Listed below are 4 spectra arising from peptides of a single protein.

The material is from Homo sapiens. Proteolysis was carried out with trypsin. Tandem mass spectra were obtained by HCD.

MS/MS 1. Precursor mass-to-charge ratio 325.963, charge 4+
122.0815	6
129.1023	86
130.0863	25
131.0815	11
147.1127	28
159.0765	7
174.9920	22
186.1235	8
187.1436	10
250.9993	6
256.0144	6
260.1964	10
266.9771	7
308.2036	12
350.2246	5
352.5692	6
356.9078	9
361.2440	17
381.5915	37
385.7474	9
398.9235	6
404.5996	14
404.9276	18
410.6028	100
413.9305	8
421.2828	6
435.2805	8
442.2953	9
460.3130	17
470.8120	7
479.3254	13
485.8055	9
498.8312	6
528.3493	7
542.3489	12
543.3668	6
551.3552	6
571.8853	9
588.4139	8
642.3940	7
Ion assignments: 129.1023 = y1-H2O+, 130.0863 = y1-NH3+, 131.0815 = a2+, 147.1127 = y1+, 159.0765 = b2+, 186.1235 = int. GK, 260.1964 = y2+, 308.2036 = y11++++, 350.2246 = y6-NH3++, 361.2440 = y3+, 381.5915 = y10+++, 410.6028 = y11+++, 460.3130 = y4+, 470.8120 = y8-NH3++, 479.3254 = y8++, 571.8853 = y10++, 588.4139 = y5+
Proposed peptides:
  ASGKKLQKVTLK (99%)

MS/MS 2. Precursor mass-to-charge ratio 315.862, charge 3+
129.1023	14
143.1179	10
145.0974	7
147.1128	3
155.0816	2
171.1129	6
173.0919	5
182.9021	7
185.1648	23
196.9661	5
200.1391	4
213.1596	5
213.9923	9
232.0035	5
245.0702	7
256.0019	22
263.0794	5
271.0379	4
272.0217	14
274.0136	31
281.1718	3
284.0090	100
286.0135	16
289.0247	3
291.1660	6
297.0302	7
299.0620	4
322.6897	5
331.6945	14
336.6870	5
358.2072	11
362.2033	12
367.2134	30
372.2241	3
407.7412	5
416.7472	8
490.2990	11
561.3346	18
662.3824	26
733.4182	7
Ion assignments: 129.1023 = y1-H2O+, 147.1128 = y1+, 173.0919 = y4-NH3++, 185.1648 = a2+, 213.1596 = b2+, 281.1718 = y6++, 291.1660 = y3+, 322.6897 = y7-H2O++, 331.6945 = y7++, 358.2072 = y8-H2O++, 362.2033 = y4+, 367.2134 = y8++, 372.2241 = int. ATAK, 407.7412 = y9-H2O++, 416.7472 = y9++, 490.2990 = y5+, 561.3346 = y6+, 662.3824 = y7+, 733.4182 = y8+
Proposed peptides:
  IVATAKASGK (99%)

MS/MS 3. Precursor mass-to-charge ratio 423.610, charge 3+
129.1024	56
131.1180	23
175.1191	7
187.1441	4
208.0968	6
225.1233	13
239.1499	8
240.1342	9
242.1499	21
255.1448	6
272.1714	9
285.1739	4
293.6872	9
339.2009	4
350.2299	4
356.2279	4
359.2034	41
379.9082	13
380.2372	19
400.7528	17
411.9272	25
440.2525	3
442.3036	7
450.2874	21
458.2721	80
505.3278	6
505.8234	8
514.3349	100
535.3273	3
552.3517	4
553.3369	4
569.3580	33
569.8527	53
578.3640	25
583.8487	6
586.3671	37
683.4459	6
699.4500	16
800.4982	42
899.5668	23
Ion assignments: 175.1191 = y1+, 225.1233 = b2-NH3+, 242.1499 = b2+, 255.1448 = y2-NH3+, 272.1714 = y2+, 285.1739 = y5-NH3++, 293.6872 = y5++, 350.2299 = y6++, 356.2279 = int. QKV, 359.2034 = y3+, 400.7528 = y7++, 442.3036 = int. KVTL, 450.2874 = y8++, 458.2721 = y4+, 505.3278 = y9-H2O++, 505.8234 = y9-NH3++, 514.3349 = y9++, 552.3517 = b5-H2O+, 553.3369 = b5-NH3+, 569.3580 = y10-H2O++, 569.8527 = y10-NH3++, 578.3640 = y10++, 586.3671 = y5+, 683.4459 = b6+, 699.4500 = y6+, 800.4982 = y7+, 899.5668 = y8+
Proposed peptides:
  LQKVTLKVSPR (90%)

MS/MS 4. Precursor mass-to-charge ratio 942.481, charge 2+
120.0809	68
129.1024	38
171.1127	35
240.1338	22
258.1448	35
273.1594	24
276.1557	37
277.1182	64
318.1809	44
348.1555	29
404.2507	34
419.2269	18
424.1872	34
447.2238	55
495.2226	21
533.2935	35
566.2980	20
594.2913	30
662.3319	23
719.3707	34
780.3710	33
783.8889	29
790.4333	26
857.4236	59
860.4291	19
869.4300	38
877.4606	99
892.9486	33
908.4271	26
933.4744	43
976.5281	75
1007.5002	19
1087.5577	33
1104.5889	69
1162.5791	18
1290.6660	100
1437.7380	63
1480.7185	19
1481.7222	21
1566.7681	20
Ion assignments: 120.0809 = imm(F), 129.1024 = y1-H2O+, 171.1127 = b2+, 258.1448 = y2-H2O+, 276.1557 = y2+, 277.1182 = int. FE, 318.1809 = b3+, 348.1555 = int. AFE, 404.2507 = y3+, 419.2269 = a4+, 424.1872 = int. FEF, 447.2238 = b4+, 495.2226 = int. AFEF, 533.2935 = y4+, 566.2980 = a5+, 594.2913 = b5+, 662.3319 = y5+, 719.3707 = y11++, 780.3710 = b6+, 783.8889 = y12++, 790.4333 = y6+, 857.4236 = y13++, 860.4291 = y7-NH3+, 869.4300 = b14++, 877.4606 = y7+, 892.9486 = y14++, 908.4271 = b7+, 933.4744 = precursor-H2O++, 976.5281 = y8+, 1007.5002 = b8+, 1087.5577 = y9-NH3+, 1104.5889 = y9+, 1290.6660 = y10+, 1437.7380 = y11+, 1480.7185 = b12+, 1481.7222 = b12+ iso1, 1566.7681 = y12+
Proposed peptides:
  VAFEFWQVSKEEKEK (99%)

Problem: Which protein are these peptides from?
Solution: Low density lipoprotein receptor adapter protein 1 (LDLRAP1, Q5SW96).

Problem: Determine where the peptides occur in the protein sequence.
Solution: IVATAKASGK (74-83), ASGKKLQKVTLK (80-91), LQKVTLKVSPR (85-95), VAFEFWQVSKEEKEK (167-181).

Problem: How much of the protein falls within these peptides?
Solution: Covered: 37 of 308 residues = 12%.